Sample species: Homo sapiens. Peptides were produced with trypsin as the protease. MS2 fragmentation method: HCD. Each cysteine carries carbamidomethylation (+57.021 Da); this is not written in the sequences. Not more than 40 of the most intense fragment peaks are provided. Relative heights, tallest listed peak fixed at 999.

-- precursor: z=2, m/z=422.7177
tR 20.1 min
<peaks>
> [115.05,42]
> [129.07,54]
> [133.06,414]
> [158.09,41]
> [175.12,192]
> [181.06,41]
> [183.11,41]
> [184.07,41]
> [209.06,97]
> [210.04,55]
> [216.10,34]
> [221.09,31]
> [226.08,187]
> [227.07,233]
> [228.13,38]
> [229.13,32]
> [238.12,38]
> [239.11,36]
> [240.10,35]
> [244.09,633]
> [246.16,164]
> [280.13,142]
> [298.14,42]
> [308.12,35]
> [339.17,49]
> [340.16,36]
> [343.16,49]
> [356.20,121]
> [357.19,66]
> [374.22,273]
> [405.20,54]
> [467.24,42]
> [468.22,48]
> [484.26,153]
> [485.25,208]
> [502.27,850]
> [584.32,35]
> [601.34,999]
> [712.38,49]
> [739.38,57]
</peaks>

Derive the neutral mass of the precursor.
Subtract 1.00728 from the m/z and multiply the result by 2: 843.421 Da.

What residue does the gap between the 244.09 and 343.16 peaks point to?
The two peaks differ by 99.07; this matches valine (V), residue mass 99.07.

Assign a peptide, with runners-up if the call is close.
1) DQVQQAR, 99%

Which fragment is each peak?
y1-NH3 at 158.09 | y1 at 175.12 | a2 at 216.10 | b2-H2O at 226.08 | b2-NH3 at 227.07 | int(QV) at 228.13 | y2-NH3 at 229.13 | b2 at 244.09 | y2 at 246.16 | b3 at 343.16 | y3-NH3 at 357.19 | y3 at 374.22 | y4-H2O at 484.26 | y4-NH3 at 485.25 | y4 at 502.27 | y5-NH3 at 584.32 | y5 at 601.34 | y6-NH3 at 712.38

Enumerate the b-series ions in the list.
b2 and b3.

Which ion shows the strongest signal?
m/z 601.34 = y5; the last 5 residues (VQQAR), charge 1+.